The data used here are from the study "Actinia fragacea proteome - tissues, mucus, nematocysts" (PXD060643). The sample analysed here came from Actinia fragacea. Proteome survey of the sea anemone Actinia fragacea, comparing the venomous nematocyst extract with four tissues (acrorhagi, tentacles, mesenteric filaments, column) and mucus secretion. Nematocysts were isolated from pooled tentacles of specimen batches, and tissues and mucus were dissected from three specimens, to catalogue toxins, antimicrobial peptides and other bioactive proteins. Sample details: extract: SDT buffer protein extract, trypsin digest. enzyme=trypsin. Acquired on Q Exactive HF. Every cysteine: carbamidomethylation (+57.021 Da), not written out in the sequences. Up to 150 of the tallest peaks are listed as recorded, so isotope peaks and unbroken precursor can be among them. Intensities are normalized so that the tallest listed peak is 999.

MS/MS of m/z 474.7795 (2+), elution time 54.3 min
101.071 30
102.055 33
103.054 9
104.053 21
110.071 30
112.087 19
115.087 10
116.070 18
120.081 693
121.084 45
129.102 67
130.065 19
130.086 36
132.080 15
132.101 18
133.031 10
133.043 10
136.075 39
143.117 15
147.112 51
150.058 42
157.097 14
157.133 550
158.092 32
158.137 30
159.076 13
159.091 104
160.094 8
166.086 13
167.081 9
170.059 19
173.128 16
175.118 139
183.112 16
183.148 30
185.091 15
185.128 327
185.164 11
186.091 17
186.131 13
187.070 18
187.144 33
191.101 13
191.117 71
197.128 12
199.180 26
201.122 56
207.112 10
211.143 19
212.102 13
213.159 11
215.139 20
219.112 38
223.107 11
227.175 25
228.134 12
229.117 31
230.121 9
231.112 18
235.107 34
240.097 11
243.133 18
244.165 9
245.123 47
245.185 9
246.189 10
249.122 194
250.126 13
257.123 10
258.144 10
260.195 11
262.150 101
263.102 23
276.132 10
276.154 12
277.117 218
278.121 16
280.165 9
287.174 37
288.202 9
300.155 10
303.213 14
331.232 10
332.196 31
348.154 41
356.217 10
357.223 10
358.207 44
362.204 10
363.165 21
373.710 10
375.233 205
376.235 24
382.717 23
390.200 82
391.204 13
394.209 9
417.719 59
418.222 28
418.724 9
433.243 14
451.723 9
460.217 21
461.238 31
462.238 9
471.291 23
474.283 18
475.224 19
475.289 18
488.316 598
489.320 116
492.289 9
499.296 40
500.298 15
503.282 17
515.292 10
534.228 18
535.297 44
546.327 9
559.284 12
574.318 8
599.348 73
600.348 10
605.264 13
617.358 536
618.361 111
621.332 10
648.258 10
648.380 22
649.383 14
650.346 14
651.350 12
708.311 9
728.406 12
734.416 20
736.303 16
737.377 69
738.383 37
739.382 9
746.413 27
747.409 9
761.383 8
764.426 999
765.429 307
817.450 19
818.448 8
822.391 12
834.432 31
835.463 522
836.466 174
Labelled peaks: 175.118 (y1); 262.150 (y2); 375.233 (y3); 488.316 (y4); 617.358 (y5); 764.426 (y6); 382.717 (y6++); 835.463 (y7); 185.128 (b2); 332.196 (b3); 461.238 (b4); 574.318 (b5); 158.092 (y1-NH3); 245.123 (y2-NH3); 357.223 (y3-H2O); 358.207 (y3-NH3); 471.291 (y4-NH3); 599.348 (y5-H2O); 746.413 (y6-H2O); 373.710 (y6-H2O++); 817.450 (y7-H2O); 157.133 (a2); 433.243 (a4); 546.327 (a5); 173.128 (internal-LS-CO); 183.112 (internal-LS-H2O); 191.117 (internal-AF-CO); 199.180 (internal-LL-CO); 201.122 (internal-LS); 215.139 (internal-EL-CO); 219.112 (internal-AF); 227.175 (internal-LL); 243.133 (internal-EL); 249.122 (internal-FE-CO); 277.117 (internal-FE); 348.154 (internal-AFE); 356.217 (internal-ELL); 390.200 (internal-FEL); 503.282 (internal-FELL); 102.055 (Imm-E); 112.087 (Imm-R-NH3); 120.081 (Imm-F); 121.084 (Imm-F iso1); 158.137 (a2 iso1); 186.131 (b2 iso1); 250.126 (internal-FE-CO iso1); 278.121 (internal-FE iso1); 376.235 (y3 iso1); 391.204 (internal-FEL iso1); 462.238 (b4 iso1); 489.320 (y4 iso1); 600.348 (y5-H2O iso1); 618.361 (y5 iso1); 765.429 (y6 iso1); 818.448 (y7-H2O iso1); 836.466 (y7 iso1)
Candidate: LAFELLSR (99%)
Calculated monoisotopic mass: 947.5440 Da | Precursor mass error: +0.5 ppm | Protein match: Aspartate aminotransferase (LOC116291719, A0A6P8HQA5) | Residues: 119-126 | Observed mass: 947.544 Da | Residues whose order the peaks leave open: none